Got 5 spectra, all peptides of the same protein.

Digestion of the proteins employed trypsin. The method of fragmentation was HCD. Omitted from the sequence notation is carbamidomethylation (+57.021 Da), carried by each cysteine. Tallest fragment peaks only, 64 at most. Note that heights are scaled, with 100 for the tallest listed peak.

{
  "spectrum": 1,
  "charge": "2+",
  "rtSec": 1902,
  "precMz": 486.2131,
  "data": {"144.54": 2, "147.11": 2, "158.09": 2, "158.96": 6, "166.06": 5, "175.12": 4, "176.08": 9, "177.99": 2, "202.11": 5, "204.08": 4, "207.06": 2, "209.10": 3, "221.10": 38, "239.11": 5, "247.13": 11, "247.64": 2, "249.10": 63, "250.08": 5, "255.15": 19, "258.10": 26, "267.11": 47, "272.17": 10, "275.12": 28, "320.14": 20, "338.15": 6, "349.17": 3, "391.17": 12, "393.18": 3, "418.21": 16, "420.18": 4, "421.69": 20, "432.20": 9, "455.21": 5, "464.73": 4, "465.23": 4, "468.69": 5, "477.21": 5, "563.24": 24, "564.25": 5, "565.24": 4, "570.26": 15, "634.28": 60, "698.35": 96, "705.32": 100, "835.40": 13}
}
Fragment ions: y_1-NH3 at 158.09; y_1 at 175.12; int. HA at 209.10; a_2 at 239.11; b_2-H2O at 249.10; y_2-NH3 at 255.15; b_2 at 267.11; y_2 at 272.17; b_3-H2O at 320.14; b_3 at 338.15; b_4-H2O at 391.17; y_7 2+ at 421.69; y_3 at 432.20; prec-H2O 2+ at 477.21; y_4 at 563.24; y_5 at 634.28; y_6 at 705.32
Possible sequences:
1. EHAAMCPR	confident, 99%

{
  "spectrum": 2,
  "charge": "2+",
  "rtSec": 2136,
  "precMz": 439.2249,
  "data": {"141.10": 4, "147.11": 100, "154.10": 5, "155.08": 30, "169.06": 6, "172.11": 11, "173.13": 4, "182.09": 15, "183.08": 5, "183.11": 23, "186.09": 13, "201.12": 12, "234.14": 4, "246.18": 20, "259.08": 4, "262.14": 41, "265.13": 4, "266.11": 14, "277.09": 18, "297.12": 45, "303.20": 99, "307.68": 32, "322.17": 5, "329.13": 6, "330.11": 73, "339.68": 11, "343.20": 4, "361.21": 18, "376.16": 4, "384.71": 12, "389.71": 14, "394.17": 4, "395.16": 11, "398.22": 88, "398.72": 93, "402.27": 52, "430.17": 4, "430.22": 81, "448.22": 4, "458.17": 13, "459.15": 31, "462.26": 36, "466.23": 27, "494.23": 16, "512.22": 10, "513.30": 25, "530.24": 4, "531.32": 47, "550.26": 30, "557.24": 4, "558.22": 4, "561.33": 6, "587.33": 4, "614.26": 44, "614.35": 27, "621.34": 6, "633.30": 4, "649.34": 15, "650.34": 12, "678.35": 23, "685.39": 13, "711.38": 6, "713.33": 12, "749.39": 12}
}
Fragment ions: y_1 at 147.11; a_2 at 172.11; b_2-H2O at 182.09; b_2-NH3 at 183.08; y_2 at 246.18; int. M(ox)E-H2O at 259.08; int. M(ox)E at 277.09; y_3 at 303.20; y_6-CH4SO 2+ at 307.68; b_3-H2O at 329.13; b_3-NH3 at 330.11; y_6 2+ at 339.68; int. M(ox)EV at 376.16; y_4 at 402.27; prec-H2O 2+ at 430.22; b_4-H2O at 458.17; b_4-NH3 at 459.15; y_5-H2O at 513.30; y_5 at 531.32; b_5-H2O at 557.24; b_5-NH3 at 558.22; b_6-H2O at 614.26; y_6-CH4SO at 614.35; y_6 at 678.35; y_7-CH4SO at 685.39; b_7-H2O at 713.33; y_7 at 749.39
Possible sequences:
1. QAM(ox)EVGVK	confident, 99%

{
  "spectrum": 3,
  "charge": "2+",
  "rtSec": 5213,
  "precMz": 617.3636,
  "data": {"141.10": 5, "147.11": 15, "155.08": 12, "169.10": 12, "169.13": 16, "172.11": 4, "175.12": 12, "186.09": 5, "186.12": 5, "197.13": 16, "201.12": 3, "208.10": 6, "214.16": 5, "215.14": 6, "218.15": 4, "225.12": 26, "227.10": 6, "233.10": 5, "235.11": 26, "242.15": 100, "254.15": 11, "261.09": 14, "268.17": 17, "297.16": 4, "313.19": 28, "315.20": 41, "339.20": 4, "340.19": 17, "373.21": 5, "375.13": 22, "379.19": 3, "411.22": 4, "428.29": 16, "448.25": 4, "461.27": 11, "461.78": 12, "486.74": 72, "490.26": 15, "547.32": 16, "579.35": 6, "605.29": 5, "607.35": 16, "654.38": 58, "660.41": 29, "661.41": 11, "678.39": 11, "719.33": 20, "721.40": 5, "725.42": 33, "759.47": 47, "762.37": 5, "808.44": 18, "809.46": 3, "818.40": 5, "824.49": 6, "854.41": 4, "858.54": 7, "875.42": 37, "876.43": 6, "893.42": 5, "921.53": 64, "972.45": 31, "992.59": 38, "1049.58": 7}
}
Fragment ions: int. AP-CO at 141.10; y_1 at 147.11; int. AP at 169.10; int. PV-CO at 169.13; int. PV at 197.13; y_2-NH3 at 201.12; a_2 at 214.16; y_2 at 218.15; b_2-NH3 at 225.12; int. PE at 227.10; b_2 at 242.15; int. APV at 268.17; b_3 at 313.19; y_3 at 315.20; int. APVA at 339.20; int. PEL at 340.19; int. APEL at 411.22; y_4 at 428.29; y_9 2+ at 461.27; y_9 2+ 13C at 461.78; int. PVAPEL at 607.35; y_6 at 654.38; y_7 at 725.42; y_8 at 824.49; y_9 at 921.53; y_10 at 992.59
Possible sequences:
1. LQAPVAPELPAK	confident, 99%
Further peaks fit a co-eluting peptide: DFPGVNDSVER/2 at m/z 617.79, with y_1 at 175.12; y_4 at 490.26; y_5 at 605.29; y_6 at 719.33; y_7 at 818.40; y_8 at 875.42

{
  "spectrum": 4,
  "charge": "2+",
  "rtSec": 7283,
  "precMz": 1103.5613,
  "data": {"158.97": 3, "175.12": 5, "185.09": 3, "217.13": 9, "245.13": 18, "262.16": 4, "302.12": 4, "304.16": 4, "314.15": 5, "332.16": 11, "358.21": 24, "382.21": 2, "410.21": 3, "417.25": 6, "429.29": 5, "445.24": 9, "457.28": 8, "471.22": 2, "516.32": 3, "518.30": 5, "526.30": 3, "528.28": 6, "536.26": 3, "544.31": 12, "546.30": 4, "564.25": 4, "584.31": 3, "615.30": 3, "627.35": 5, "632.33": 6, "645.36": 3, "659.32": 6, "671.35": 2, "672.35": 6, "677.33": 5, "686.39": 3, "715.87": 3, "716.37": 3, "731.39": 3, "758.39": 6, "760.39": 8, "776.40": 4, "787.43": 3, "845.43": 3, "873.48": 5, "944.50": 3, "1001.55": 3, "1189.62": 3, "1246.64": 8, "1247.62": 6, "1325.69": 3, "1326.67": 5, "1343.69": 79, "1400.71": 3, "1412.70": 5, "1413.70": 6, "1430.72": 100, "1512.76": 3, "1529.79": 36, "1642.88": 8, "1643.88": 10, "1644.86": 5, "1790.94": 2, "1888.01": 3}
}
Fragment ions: y_1 at 175.12; int. SP at 185.09; int. PF-CO at 217.13; int. PF at 245.13; b_3-H2O at 302.12; y_2 at 304.16; int. SPF-H2O at 314.15; int. SPF at 332.16; int. PFL at 358.21; y_3 at 417.25; int. SPFL at 445.24; int. PFLV at 457.28; int. PGSTQ at 471.22; y_4 at 518.30; a_5 at 536.26; int. PFLVS at 544.31; b_5 at 564.25; int. PGSTQI at 584.31; y_5-NH3 at 615.30; y_5 at 632.33; b_6-H2O at 659.32; y_12 2+ at 672.35; b_6 at 677.33; y_13 2+ at 715.87; y_13 2+ 13C at 716.37; b_7-H2O at 758.39; y_6 at 760.39; b_7 at 776.40; b_8-H2O at 845.43; y_7 at 873.48; y_8 at 1001.55; y_10 at 1189.62; y_11 at 1246.64; y_12-H2O at 1325.69; y_12-NH3 at 1326.67; y_12 at 1343.69; y_13-H2O at 1412.70; y_13-NH3 at 1413.70; y_13 at 1430.72; y_14-NH3 at 1512.76; y_14 at 1529.79; y_15 at 1642.88; y_15 13C at 1643.88
Possible sequences:
1. MTSPFLVSPGSTQIQNTIER	confident, 99%

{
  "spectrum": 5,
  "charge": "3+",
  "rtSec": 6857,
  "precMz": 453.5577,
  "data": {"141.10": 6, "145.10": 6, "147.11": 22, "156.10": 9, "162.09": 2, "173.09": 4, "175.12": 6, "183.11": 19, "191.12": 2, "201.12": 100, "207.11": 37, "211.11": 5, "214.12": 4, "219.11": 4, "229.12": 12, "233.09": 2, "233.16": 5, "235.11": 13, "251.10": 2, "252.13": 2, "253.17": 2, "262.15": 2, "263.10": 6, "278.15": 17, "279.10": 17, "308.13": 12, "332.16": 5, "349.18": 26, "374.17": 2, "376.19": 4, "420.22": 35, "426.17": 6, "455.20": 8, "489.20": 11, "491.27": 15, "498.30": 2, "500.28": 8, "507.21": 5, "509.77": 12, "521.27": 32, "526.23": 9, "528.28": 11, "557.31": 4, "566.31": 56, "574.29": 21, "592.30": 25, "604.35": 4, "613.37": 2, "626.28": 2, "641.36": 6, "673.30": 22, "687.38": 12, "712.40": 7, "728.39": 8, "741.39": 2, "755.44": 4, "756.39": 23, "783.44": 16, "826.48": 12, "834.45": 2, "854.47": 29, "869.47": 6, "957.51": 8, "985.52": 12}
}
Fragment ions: y_1 at 175.12; a_2 at 201.12; b_2-H2O at 211.11; b_2 at 229.12; y_5-H2O 2+ at 252.13; y_2 at 262.15; y_3-NH3 at 332.16; y_3 at 349.18; b_3-H2O at 374.17; int. DFL at 376.19; y_4 at 420.22; int. YDF at 426.17; b_4-H2O at 489.20; b_4 at 507.21; y_5 at 521.27; y_6-H2O at 574.29; y_6 at 592.30; y_7-H2O at 687.38; y_8-H2O at 834.45
Possible sequences:
1. EVYDFLATASSR	confident, 99%
Further peaks fit a co-eluting peptide: DIIREELAAAMK/3 at m/z 453.92, with y_1 at 147.11; y_2 at 278.15; y_5 at 491.27; b_4 at 498.30; y_6 at 604.35; b_6 at 756.39; b_7 at 869.47

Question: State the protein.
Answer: Aconitate hydratase A (B9G79_05435, A0A1Z3N6I1, Bdellovibrio bacteriovorus).

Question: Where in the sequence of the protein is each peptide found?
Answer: EVYDFLATASSR (120-131), QAMEVGVK (379-386), MTSPFLVSPGSTQIQNTIER (387-406), LQAPVAPELPAK (500-511), EHAAMCPR (646-653).

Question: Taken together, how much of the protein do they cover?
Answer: The protein has 752 residues and they cover 60 of them (8%).